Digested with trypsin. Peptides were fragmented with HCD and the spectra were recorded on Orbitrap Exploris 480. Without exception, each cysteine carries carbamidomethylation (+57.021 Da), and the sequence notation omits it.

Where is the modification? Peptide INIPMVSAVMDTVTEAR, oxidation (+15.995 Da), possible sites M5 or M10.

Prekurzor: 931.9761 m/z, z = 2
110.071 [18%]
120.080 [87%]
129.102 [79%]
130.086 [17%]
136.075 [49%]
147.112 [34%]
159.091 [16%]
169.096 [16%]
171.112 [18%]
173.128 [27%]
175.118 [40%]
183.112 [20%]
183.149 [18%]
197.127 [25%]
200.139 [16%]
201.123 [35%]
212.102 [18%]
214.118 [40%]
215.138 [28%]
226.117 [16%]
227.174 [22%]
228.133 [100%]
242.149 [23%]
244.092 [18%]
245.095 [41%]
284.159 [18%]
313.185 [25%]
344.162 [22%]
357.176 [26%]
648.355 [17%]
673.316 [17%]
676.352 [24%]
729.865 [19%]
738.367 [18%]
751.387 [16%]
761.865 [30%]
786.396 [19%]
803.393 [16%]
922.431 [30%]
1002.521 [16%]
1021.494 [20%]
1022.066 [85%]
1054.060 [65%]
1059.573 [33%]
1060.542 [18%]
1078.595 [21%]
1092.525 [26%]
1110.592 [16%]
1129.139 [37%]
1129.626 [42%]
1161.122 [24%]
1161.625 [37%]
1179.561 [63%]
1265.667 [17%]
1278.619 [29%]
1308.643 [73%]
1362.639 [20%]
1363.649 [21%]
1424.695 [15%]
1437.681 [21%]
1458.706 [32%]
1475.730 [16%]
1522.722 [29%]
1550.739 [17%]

Modification at M5 explains y8 at 922.431, y11 at 1179.561 and y12 at 1278.619; modification at M10 does not. Localized to M5: INIPM(ox)VSAVMDTVTEAR.

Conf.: 99%
Labelled peaks: 175.118 [y1], 200.139 [a2], 228.133 [b2], 344.162 [int. PM(ox)V], 676.352 [y6], 729.865 [y14-CH4SO²⁺], 761.865 [y14²⁺], 922.431 [y8], 1021.494 [y9], 1092.525 [y10], 1179.561 [y11], 1278.619 [y12], 1522.722 [y14]